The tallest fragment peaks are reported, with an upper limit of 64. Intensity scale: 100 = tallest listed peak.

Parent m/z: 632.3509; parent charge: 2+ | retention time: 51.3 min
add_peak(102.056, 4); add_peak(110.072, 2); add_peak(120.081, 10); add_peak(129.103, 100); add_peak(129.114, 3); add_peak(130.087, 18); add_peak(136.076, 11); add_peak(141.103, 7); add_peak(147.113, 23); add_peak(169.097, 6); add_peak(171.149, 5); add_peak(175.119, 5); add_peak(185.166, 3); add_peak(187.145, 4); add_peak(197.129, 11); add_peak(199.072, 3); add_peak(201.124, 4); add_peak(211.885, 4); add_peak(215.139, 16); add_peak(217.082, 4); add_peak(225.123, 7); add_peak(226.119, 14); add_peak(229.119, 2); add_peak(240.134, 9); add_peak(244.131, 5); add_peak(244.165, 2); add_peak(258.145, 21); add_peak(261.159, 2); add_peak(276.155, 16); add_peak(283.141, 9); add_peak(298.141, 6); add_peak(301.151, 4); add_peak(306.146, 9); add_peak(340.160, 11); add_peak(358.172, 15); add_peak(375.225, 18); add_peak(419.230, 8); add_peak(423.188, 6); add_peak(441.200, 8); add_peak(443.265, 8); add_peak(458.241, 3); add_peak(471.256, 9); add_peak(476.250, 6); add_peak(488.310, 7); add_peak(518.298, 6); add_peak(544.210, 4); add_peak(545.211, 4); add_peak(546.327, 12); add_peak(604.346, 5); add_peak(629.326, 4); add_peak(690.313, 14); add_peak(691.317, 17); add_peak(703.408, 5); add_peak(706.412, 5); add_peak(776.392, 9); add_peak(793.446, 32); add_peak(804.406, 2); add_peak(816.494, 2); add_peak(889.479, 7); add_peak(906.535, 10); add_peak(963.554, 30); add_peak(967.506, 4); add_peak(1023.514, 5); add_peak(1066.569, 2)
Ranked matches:
1) GN(+0.98)KGISAFIVEK, 98%
Modified residues: deamidation on N2
Molecular formula: C57H94N14O18
Calculated monoisotopic mass: 1262.6871 Da
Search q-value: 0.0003
Source protein: Butyryl-CoA dehydrogenase (bcd2, Q18AQ1)
Organism: Clostridioides difficile
Measured neutral mass: 1262.687 Da
Residues whose order the peaks leave open: G1-N2
Peak assignments: y1-H2O 129.103; y7 793.446; y9 963.554; y1 147.113; y2-H2O 258.145; y3 375.225; y1-NH3 130.087; y2 276.155; b4 358.172; y10++ 546.327; b4-H2O 340.160; immonium F 120.081; y8 906.535; SAF internal 306.146; b3-H2O 283.141; b8 776.392; b5 471.256; ISAF internal 419.230; a5 443.265; b9 889.479; y4 488.310; N(+0.98)K internal 244.131; y6 706.412; b3 301.151; b7 629.326; immonium E 102.056; IS internal 201.124; VE internal 229.119; FI internal 261.159

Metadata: Sample: Clostridioides difficile 630. Sample conditions: strain: 630; material: spores; extract: total spore proteins, urea 8 M. Proteins were subjected to digestion with trypsin. Recorded with HCD fragmentation (instrument: Q Exactive HF).